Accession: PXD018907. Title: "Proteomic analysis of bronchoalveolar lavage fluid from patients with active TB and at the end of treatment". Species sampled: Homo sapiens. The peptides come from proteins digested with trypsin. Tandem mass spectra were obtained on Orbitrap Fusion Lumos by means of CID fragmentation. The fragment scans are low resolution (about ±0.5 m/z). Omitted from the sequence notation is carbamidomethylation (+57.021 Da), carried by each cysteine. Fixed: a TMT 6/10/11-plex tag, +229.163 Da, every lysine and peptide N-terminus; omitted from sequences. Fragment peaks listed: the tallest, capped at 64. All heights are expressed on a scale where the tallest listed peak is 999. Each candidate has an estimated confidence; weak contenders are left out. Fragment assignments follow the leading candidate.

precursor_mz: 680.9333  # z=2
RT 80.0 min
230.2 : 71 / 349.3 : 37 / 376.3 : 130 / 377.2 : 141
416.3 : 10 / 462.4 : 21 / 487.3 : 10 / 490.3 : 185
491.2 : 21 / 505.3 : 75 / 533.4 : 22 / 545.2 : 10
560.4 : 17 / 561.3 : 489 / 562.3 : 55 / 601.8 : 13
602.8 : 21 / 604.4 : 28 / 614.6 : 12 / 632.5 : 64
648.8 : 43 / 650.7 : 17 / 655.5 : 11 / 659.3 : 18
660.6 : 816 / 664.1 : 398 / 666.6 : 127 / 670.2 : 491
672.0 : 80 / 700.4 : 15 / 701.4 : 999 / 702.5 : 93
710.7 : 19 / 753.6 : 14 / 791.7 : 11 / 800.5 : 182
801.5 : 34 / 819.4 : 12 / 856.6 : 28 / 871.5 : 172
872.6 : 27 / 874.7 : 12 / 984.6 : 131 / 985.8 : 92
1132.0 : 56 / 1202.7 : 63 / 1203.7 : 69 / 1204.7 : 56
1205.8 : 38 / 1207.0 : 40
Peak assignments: 376.3 -> y1+ | 505.3 -> y2+ | 604.4 -> y3+ | 701.4 -> y4+ | 800.5 -> y5+ | 871.5 -> y6+ | 984.6 -> y7+ | 377.2 -> b1+ | 490.3 -> b2+ | 561.3 -> b3+ | 660.6 -> b4+ | 856.6 -> b6+ | 349.3 -> a1+ | 462.4 -> a2+ | 533.4 -> a3+ | 632.5 -> a4+ | 672.0 -> p-H2O++ | 491.2 -> b2+ M+1 | 562.3 -> b3+ M+1 | 702.5 -> y4+ M+1 | 801.5 -> y5+ M+1 | 872.6 -> y6+ M+1 | 985.8 -> y7+ M+1
Proposed sequence: FLAVPVEK (confidence 0.99)
Modified residues: only the fixed ones
Formula: C60[13C]8H111N11[15N]2O15
Cleavages seen: 7 of 7
From protein: Alpha-2-macroglobulin (A2M, P01023)
Organism: Homo sapiens
Neutral mass: 1359.852 Da